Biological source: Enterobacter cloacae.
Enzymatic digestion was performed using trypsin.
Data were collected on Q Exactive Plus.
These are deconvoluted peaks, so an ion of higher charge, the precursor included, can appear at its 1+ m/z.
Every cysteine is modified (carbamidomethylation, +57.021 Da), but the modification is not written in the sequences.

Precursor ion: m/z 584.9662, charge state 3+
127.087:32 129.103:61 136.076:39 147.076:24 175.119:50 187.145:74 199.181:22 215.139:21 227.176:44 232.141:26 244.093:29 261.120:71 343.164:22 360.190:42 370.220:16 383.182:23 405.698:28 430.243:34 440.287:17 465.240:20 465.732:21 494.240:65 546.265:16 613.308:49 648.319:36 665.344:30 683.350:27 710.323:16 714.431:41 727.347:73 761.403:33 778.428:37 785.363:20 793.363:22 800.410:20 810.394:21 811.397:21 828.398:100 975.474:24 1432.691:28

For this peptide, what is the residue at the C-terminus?
R = arginine.

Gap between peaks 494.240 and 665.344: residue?
The peaks are 171.104 apart, matching lysine (K) with carbamylation with residue mass 171.101.

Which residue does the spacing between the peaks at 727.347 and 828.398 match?
Observed difference: 101.051. Matching residue: threonine (T). Residue mass: 101.048.

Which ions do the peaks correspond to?
175.12	y1
244.09	int NE
343.16	int VNE
370.22	b3
405.70	b7-H2O^2
430.24	y4-CH4SO
494.24	y4
613.31	b5
648.32	y5-NH3
665.34	y5
710.32	b6-NH3
714.43	y6-CH4SO
727.35	b6
761.40	y6-NH3
778.43	y6
810.39	b7-H2O
811.40	b7-H2O M+1
828.40	b7
975.47	b8

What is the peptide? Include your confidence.
RVNENNTFLK[Carbamyl]TM[Oxidation]AR (90%)

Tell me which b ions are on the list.
b3, b5, b6, b7 and b8.

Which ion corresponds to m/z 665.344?
The peak at m/z 665.344 is y5: the last 5 residues (KTMAR), charge 1+.